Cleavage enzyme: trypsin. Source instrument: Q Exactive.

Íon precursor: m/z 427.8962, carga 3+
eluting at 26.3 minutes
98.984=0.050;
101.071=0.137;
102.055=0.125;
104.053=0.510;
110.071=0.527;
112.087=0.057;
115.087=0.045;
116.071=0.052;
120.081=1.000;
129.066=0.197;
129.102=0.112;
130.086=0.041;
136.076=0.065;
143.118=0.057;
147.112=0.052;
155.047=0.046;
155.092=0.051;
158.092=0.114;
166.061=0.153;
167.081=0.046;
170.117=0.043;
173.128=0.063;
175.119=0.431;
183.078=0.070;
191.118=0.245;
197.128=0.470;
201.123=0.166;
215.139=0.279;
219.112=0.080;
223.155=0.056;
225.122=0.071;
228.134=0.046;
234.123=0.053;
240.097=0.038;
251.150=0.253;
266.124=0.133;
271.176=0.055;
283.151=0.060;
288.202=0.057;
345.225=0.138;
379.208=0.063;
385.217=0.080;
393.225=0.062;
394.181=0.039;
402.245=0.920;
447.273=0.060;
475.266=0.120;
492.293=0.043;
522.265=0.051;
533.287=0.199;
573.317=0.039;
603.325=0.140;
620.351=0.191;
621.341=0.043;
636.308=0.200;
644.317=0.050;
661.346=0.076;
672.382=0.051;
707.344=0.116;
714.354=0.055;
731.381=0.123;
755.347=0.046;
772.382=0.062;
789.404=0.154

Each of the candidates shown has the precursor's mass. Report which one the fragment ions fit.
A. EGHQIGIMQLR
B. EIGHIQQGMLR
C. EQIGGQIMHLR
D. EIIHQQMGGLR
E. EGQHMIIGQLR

Answer D: EIIHQQMGGLR. In terms of matched b and y ions, the counts are 2 for A, 3 for B, 2 for C, 8 for D and 2 for E.

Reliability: 0.99
Peak identities: 101.071 [imm. Q]; 102.055 [a1]; 104.053 [imm. M]; 110.071 [imm. H]; 112.087 [imm. R-NH3]; 158.092 [y1-NH3]; 175.119 [y1]; 215.139 [a2]; 223.155 [internal IH-CO]; 225.122 [b2-H2O]; 228.134 [internal GGL]; 251.150 [internal IH]; 266.124 [internal HQ]; 271.176 [y2-NH3]; 288.202 [y2]; 345.225 [y3]; 379.208 [internal IHQ]; 385.217 [y4-NH3]; 394.181 [internal HQQ]; 402.245 [y4]; 475.266 [b4-H2O]; 492.293 [internal IIHQ]; 533.287 [y5]; 603.325 [b5-H2O]; 621.341 [b5]; 644.317 [y6-NH3]; 661.346 [y6]; 731.381 [b6-H2O]; 772.382 [y7-NH3]; 789.404 [y7]